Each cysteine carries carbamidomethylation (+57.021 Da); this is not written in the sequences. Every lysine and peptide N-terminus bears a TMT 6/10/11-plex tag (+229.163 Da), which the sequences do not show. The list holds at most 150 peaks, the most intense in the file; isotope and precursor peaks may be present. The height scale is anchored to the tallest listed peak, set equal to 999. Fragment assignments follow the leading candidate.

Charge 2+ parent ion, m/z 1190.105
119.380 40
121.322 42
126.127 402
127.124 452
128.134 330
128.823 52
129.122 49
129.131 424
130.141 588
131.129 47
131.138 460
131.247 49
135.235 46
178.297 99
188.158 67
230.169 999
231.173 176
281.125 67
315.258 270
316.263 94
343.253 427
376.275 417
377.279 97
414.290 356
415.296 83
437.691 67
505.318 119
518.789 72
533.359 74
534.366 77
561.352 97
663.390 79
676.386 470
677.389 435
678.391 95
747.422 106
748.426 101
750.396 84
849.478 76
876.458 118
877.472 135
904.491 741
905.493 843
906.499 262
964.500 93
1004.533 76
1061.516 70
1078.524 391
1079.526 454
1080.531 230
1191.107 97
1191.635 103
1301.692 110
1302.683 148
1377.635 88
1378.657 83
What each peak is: 376.28 is y1, 505.32 is y2, 663.39 is y4, 904.49 is y7, 1301.69 is y11, 343.25 is b1, 414.29 is b2, 676.39 is b4, 747.42 is b5, 876.46 is b6, 1078.52 is b8, 315.26 is a1, 533.36 is a3, 230.17 is intact tag, 126.13 is reporter, 127.12 is reporter, 128.13 is reporter, 129.13 is reporter, 130.14 is reporter, 131.14 is reporter, 231.17 is intact tag 13C, 316.26 is a1 13C, 377.28 is y1 13C, 415.30 is b2 13C, 748.43 is b5 13C, 905.49 is y7 13C, 906.50 is y7 13C2, 1079.53 is b8 13C, 1080.53 is b8 13C2
Proposed sequence: IAFDAESDPSNVPGSGTEK (confident, 99%)
Elemental formula: C97[13C]8H165N23[15N]2O37; Theoretical neutral mass: 2378.2007 Da; Source protein: Engulfment and cell motility protein 2 (Elmo2, Q8BHL5); Residues: 334-352; Taxon: Mus musculus; Order not shown by the fragments: F3-D4, S7-D8, P9-V12, P13-S15, G16-T17

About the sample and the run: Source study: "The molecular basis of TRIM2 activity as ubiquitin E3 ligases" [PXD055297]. Species in the dataset: Homo sapiens and Mus musculus. Conditions of this sample: method: TMT isobaric labelling, high pH reversed-phase fractionation, nanoLC-MS/MS DDA; fraction: fraction 10. Digestion: trypsin. Fragmentation was carried out by HCD.